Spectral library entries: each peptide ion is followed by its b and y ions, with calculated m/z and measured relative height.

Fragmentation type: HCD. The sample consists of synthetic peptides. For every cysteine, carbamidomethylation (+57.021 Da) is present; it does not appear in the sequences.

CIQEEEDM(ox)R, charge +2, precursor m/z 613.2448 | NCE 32
175.12:10.0%[y1] 274.12:71.0%[b2] 322.15:57.0%[y2] 402.18:28.0%[b3] 437.18:15.0%[y3] 476.69:2.0%[y7++] 531.22:7.0%[b4] 533.23:2.0%[y8++]
566.22:25.0%[y4] 660.27:2.0%[b5] 695.27:40.0%[y5] 824.31:66.0%[y6] 952.37:100.0%[y7] 1065.45:5.0%[y8]

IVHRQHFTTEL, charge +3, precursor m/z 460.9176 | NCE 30
132.10:100.0%[y1] 213.16:9.0%[b2] 350.22:10.0%[b3] 362.19:7.0%[y3] 386.22:49.0%[b6++] 459.76:50.0%[b7++] 510.28:46.0%[b8++] 560.80:30.0%[b9++]
584.80:11.0%[y9++] 625.33:42.0%[b10++] 634.38:6.0%[b5] 771.44:33.0%[b6]

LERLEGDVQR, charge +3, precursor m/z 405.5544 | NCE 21
175.12:3.0%[y1] 201.63:4.0%[y3++] 243.13:5.0%[b2] 256.66:2.0%[b4++] 259.14:2.0%[y4++] 287.65:2.0%[y5++] 303.18:17.0%[y2] 321.18:11.0%[b5++]
349.70:2.0%[b6++] 399.24:4.0%[b3] 402.25:17.0%[y3] 407.21:10.0%[b7++] 486.76:32.0%[y8++] 512.32:3.0%[b4] 517.27:6.0%[y4] 551.29:100.0%[y9++]
574.29:21.0%[y5] 641.36:6.0%[b5] 698.38:2.0%[b6] 703.34:2.0%[y6] 813.41:9.0%[b7]

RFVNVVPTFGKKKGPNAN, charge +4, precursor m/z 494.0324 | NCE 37
133.06:5.0%[y1] 259.15:4.0%[b4++] 286.17:3.0%[y8+++] 304.18:9.0%[b2] 305.18:1.0%[y9+++] 403.25:13.0%[b3] 415.19:3.0%[y4] 420.23:2.0%[y12+++]
457.27:4.0%[b8++] 472.22:4.0%[y5] 517.29:100.0%[b4] 530.80:16.0%[y10++] 581.32:17.0%[y11++] 600.31:12.0%[y6] 616.36:95.0%[b5] 629.85:69.0%[y12++]
679.38:4.0%[y13++] 715.42:3.0%[b6] 728.40:9.0%[y7] 856.50:3.0%[y8] 913.53:9.0%[b8] 1060.59:8.0%[b9] 1161.64:3.0%[y11]

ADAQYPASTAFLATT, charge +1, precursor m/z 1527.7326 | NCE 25
386.17:2.0%[b4] 549.23:17.0%[b5] 646.28:4.0%[b6] 717.32:11.0%[b7] 724.39:2.0%[y7] 804.35:13.0%[b8] 811.42:6.0%[y8] 905.40:21.0%[b9]
976.44:33.0%[b10] 979.51:100.0%[y10] 1123.51:50.0%[b11] 1142.57:22.0%[y11] 1236.59:79.0%[b12] 1270.63:4.0%[y12] 1307.63:77.0%[b13] 1341.67:3.0%[y13]
1408.67:35.0%[b14]

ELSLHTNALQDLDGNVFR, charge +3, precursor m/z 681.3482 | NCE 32
175.12:26.0%[y1] 243.13:10.0%[b2] 322.19:15.0%[y2] 421.26:7.0%[y3] 535.30:11.0%[y4] 580.31:10.0%[b5] 592.32:68.0%[y5] 624.32:8.0%[y11++]
681.34:100.0%[y12++] 707.35:72.0%[y6] 795.40:6.0%[b7] 820.43:33.0%[y7] 866.44:50.0%[b8] 935.46:52.0%[y8] 979.52:17.0%[b9] 1063.52:29.0%[y9]
1222.61:11.0%[b11]

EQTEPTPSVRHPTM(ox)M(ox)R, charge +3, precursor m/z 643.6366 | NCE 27
258.11:8.0%[b2] 334.15:2.0%[y5++] 359.16:2.0%[b3] 488.20:1.0%[b4] 622.31:17.0%[y10++] 667.29:1.0%[y5] 672.83:2.0%[y11++] 721.36:100.0%[y12++]
785.88:11.0%[y13++] 836.40:43.0%[y14++]